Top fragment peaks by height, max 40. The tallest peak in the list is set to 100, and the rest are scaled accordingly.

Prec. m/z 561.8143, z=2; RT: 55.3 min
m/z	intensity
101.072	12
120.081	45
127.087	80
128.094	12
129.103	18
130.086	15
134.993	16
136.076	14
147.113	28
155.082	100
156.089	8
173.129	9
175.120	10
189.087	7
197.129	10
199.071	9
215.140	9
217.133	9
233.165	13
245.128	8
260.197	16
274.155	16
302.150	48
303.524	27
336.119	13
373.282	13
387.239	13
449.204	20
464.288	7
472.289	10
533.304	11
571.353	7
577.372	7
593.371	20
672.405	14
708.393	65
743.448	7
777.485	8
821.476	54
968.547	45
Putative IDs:
1. GPFIDGYLLK: high
Formula: C55H83N11O14 | Monoisotopic mass: 1121.6121 Da | Intensity explained: 75% | Backbone bonds with an ion: 8 of 9 | Protein match: Small ribosomal subunit protein uS19 (rpsS, A0ABT6T9D4) | Position in protein: 8-17 | Order not shown by the fragments: G6-Y7
Matched peaks:
155.082: b2
127.087: a2
708.393: y6
821.476: y7
302.150: b3
120.081: imm(F)
968.547: y8
147.113: y1
593.371: y5
449.204: IDGY internal
129.103: y1-H2O
274.155: a3
260.197: y2
130.086: y1-NH3
136.076: imm(Y)
373.282: y3
336.119: DGY internal
533.304: y9++
217.133: PF-CO internal
245.128: PF internal

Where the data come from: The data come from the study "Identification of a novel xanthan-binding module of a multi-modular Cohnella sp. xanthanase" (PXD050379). Taxon: Cohnella sp. Experimental condition: strain: 56 VKM B-36720; genome: JAZDQE000000000; material: culture supernatant (secretome); extract: in-gel tryptic digest. Proteolytic enzyme: trypsin. The spectra come from Q Exactive HF, and fragmentation was by HCD.